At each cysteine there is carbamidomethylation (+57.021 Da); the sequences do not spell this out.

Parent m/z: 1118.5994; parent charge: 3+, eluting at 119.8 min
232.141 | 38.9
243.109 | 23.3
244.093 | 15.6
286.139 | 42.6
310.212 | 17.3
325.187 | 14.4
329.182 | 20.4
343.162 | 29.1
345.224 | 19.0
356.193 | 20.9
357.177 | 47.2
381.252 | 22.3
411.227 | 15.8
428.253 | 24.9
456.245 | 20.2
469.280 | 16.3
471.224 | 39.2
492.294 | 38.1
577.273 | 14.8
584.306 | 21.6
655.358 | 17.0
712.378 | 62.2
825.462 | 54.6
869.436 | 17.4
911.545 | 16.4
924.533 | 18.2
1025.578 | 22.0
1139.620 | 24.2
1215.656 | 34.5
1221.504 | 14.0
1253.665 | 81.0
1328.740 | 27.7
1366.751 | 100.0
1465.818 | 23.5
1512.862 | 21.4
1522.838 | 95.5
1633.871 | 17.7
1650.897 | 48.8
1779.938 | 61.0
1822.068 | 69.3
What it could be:
* LLNQLQYCEEAGIPLVAIIGEQELKDGVIK 0.60
Interpreted peaks: 1215.656 = y11+, 1328.740 = y12+, 1512.862 = y14+, 1822.068 = y17+, 911.545 = y17++, 469.280 = b4+

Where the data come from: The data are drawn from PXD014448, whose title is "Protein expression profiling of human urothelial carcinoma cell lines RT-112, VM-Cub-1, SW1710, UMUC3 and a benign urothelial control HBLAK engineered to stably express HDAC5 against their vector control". Species sampled: Homo sapiens. The sample: strain: UM-UC-3; material: cultured cells; genotype: empty vector control; health: urothelial carcinoma; medium: DMEM GlutaMAX with 10% fetal calf serum. The proteins had been digested by trypsin. The spectra come from Q Exactive, and fragmentation was by HCD.